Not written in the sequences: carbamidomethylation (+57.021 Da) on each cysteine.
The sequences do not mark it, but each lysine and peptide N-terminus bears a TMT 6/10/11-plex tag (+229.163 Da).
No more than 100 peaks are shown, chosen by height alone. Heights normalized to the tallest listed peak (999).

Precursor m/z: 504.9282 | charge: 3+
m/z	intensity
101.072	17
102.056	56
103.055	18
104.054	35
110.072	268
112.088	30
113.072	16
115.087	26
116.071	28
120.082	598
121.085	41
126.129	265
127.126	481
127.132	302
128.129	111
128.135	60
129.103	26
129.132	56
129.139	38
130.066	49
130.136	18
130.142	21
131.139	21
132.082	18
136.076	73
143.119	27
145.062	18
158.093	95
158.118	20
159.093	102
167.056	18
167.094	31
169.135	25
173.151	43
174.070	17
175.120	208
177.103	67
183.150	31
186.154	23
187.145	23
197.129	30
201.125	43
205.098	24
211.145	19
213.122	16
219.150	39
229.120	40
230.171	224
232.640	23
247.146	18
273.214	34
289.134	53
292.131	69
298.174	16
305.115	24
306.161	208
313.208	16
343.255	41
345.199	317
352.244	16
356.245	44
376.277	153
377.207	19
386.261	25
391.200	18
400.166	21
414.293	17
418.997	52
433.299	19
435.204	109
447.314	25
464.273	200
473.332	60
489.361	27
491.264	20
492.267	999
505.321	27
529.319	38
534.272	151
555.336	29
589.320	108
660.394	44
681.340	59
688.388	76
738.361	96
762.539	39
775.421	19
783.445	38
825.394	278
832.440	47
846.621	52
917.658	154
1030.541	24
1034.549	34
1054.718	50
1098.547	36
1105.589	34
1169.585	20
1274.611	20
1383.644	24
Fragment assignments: y1 +R = 175.120, y2 +M = 306.161, y3 +E = 435.204, y4 +V = 534.272, y5 +F = 681.340, y6 +G = 738.361, y7 +S = 825.394, b1 +D = 345.199, b2 +F = 492.267, b3 +P = 589.320, b4 +V = 688.388, b5 +S = 775.421, b6 +G = 832.440, y1-17 = 158.093, y2-17 = 289.134, a2 = 464.273, a4 = 660.394, int. SG = 145.062, int. PV-28 = 169.135, int. GF-28 = 177.103, int. PV = 197.129, int. VE-28 = 201.125, int. GF = 205.098, int. FV-28 = 219.150, int. VE = 229.120, int. FV = 247.146, int. SGF = 292.131, int. VSGF = 391.200, immonium E = 102.056, immonium M = 104.054, immonium R-17 = 112.088, immonium F = 120.082, tag ion = 230.171, reporter ion = 126.129, reporter ion = 127.126, reporter ion = 127.132, reporter ion = 128.129, reporter ion = 128.135, reporter ion = 129.132, reporter ion = 129.139, reporter ion = 130.136, reporter ion = 130.142, reporter ion = 131.139, immonium F 13C = 121.085
Match: DFPVSGFVEMR
Confidence: 99%
Could also be: n/a
Modified residues: only the fixed ones; Molecular formula: C66[13C]4H106N15[15N]O19S; Precursor error: -1.2 ppm; Explained intensity: 73%; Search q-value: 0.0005; Protein match: NADH-quinone oxidoreductase subunit C (nuoC, Q0KCS8); Protein positions: 154-164; Species: Cupriavidus necator; Observed mass: 1511.763 Da; Order not fixed by the main ion series: none

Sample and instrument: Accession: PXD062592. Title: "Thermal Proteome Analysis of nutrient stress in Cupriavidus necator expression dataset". Taxonomy: Cupriavidus necator H16. Digested with trypsin. Which instrument? Q Exactive. Where isotope peaks gave a fragment's charge, it was converted to its singly charged m/z.